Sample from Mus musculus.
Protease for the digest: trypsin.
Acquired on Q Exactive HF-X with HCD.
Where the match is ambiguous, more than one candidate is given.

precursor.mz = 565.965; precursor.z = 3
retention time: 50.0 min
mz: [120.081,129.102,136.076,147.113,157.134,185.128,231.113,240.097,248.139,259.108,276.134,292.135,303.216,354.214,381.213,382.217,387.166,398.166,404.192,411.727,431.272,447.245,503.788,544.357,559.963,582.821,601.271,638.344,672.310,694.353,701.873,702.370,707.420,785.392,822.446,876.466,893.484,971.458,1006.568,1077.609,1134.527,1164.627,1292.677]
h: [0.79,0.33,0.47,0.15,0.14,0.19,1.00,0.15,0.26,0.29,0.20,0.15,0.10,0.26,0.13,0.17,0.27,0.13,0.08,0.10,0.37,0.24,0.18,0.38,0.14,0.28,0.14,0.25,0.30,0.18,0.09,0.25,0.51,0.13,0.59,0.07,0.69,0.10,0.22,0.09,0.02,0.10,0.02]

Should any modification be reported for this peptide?
Nope.

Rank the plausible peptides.
QFQQSALADYIQRK
Confidence in the match: near certain
Competing matches: -

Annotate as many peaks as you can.
120.081 [imm. F]; 129.102 [y(1)-H2O]; 136.076 [imm. Y]; 147.113 [y(1)]; 157.134 [AL-CO internal]; 185.128 [AL internal]; 248.139 [a(2)]; 259.108 [b(2)-NH3]; 276.134 [b(2)]; 303.216 [y(2)]; 354.214 [y(5)²⁺]; 387.166 [b(3)-NH3]; 404.192 [b(3)]; 411.727 [y(6)²⁺]; 431.272 [y(3)]; 447.245 [y(7)²⁺]; 503.788 [y(8)²⁺]; 544.357 [y(4)]; 559.963 [parent-H2O³⁺]; 582.821 [y(10)²⁺]; 601.271 [b(5)-H2O]; 638.344 [y(11)-NH3²⁺]; 672.310 [b(6)-H2O]; 701.873 [y(12)-H2O²⁺]; 702.370 [y(12)-NH3²⁺]; 707.420 [y(5)]; 785.392 [b(7)-H2O]; 822.446 [y(6)]; 893.484 [y(7)]; 971.458 [b(9)-H2O]; 1006.568 [y(8)]; 1077.609 [y(9)]; 1134.527 [b(10)-H2O]; 1164.627 [y(10)]

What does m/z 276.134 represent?
m/z 276.134 is labelled b(2), which refers to the first 2 residues (QF), charge 1+.

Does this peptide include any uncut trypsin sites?
Missed sites: 1, after R13.